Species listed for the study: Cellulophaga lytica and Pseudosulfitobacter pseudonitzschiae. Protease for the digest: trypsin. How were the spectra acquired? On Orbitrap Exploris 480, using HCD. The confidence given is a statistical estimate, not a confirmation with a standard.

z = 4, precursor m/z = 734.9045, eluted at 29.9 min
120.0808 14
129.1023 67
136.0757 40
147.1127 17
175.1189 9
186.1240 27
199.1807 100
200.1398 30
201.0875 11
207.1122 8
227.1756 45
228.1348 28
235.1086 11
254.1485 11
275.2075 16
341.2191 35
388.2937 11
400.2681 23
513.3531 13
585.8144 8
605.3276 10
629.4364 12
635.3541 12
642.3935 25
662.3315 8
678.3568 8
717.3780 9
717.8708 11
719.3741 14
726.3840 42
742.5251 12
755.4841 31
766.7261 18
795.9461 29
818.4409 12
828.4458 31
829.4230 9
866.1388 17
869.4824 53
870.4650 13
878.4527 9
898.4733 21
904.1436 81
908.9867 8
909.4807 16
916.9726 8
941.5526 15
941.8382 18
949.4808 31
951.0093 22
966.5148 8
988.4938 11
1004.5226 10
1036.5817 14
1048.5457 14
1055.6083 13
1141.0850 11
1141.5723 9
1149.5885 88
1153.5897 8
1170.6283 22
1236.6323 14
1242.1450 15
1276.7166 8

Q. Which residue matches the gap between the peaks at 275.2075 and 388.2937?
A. A difference of 113.0862 is observed; it matches leucine or isoleucine (L/I), residue mass 113.0841.

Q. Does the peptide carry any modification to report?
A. None to report.

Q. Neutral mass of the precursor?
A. From (m/z − 1.00728) × 4 we get 2935.589 Da.

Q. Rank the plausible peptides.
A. LLNIGKPDNAYFGEKDYQQLQIIKK (99%)

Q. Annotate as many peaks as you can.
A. 120.0808 (immonium F), 129.1023 (y1-18), 136.0757 (immonium Y), 147.1127 (y1), 186.1240 (internal GK), 199.1807 (a2), 200.1398 (internal LN-28), 207.1122 (internal AY-28), 227.1756 (b2), 228.1348 (internal LN), 235.1086 (internal AY), 275.2075 (y2), 341.2191 (b3), 388.2937 (y3), 629.4364 (y5), 678.3568 (y23(4+)), 742.5251 (y6), 766.7261 (y19(3+)), 795.9461 (y13(2+)), 828.4458 (y21(3+)), 866.1388 (y22(3+)), 869.4824 (y14(2+)), 904.1436 (y23(3+)), 941.8382 (y24(3+)), 951.0093 (y15(2+)), 1036.5817 (b10), 1141.0850 (y19-17(2+)), 1149.5885 (y19(2+)), 1242.1450 (y21(2+)), 1276.7166 (y10)